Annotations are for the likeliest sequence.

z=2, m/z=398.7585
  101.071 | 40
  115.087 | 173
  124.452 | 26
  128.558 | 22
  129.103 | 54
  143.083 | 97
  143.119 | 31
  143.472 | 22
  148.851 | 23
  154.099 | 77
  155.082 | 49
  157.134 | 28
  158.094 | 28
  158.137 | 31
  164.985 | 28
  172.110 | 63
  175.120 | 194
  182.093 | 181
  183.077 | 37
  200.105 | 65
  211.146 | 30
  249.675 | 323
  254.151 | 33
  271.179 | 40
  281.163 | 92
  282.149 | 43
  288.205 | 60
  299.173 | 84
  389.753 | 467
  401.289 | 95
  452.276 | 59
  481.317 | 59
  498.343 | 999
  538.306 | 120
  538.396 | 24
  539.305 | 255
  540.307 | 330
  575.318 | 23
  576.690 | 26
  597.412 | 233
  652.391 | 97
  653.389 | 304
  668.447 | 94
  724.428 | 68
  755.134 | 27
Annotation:
101.071 a1
158.094 y1-17
172.110 a2
175.120 y1
182.093 b2-18
183.077 b2-17
200.105 b2
211.146 internal-PL
249.675 y4(2+)
271.179 a3
281.163 b3-18
282.149 b3-17
288.205 y2
299.173 b3
389.753 precursor-18(2+)
401.289 y3
481.317 y4-17
498.343 y4
597.412 y5
668.447 y6
Best hit: QAVPLLR [65%]; else QAVPLIR [30%]
These differ only by I and L, which have the same mass.
Precursor neutral mass: 795.502 Da

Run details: The sample: material: cells; genotype: wild type; treatment: electron donor: ethanol; dose: 20 mM; medium: sulfate basal medium with cobalt and vitamin B12; time: mid-exponential phase. The proteins had been digested by trypsin. Acquisition: HCD on Orbitrap Exploris 480.